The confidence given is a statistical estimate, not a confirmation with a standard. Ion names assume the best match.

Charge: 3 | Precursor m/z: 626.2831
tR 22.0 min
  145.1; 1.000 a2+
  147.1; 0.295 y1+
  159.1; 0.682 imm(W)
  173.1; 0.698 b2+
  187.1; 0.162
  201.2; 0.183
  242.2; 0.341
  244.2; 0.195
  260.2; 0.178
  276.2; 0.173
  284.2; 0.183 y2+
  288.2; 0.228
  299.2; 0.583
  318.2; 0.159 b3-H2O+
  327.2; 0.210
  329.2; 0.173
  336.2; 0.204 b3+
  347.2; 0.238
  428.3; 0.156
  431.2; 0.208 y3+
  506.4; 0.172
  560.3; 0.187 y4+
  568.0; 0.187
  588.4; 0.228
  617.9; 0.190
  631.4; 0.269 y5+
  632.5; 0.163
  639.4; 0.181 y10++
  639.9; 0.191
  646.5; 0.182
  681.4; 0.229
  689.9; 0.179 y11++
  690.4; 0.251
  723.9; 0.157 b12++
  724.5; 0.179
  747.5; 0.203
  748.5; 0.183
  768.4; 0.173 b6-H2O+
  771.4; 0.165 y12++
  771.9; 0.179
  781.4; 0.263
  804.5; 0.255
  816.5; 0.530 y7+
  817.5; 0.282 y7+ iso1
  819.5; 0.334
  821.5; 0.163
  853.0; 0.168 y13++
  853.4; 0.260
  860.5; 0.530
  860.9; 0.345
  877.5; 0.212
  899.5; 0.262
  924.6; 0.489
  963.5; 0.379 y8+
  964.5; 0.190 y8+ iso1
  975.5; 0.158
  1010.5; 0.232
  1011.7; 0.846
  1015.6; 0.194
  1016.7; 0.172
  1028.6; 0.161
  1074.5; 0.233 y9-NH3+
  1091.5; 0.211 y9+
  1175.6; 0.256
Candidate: TAYYTWQM(ox)GQAEFHK
ID confidence: 0.99
Modified residues: oxidation on M8
Molecular formula: C86H117N21O25S
Calculated mass: 1875.8250 Da
Precursor error: +1.3 ppm
Matched intensity: 39%
Backbone bonds with an ion: 12 of 14
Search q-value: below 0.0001
Organism: Nitrosopumilus maritimus
Residues the ladder does not order: T1-A2, G9-Q10

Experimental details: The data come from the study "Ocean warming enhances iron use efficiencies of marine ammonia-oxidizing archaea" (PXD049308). Organism(s): Nitrosopumilus maritimus SCM1. Recorded for this sample: strain: SCM1; material: whole cells; medium: trace metal clean medium with 1 mM ammonia. Digest: trypsin. The data come from Orbitrap Fusion. Low-resolution MS/MS; allow 0.5 m/z on fragment masses.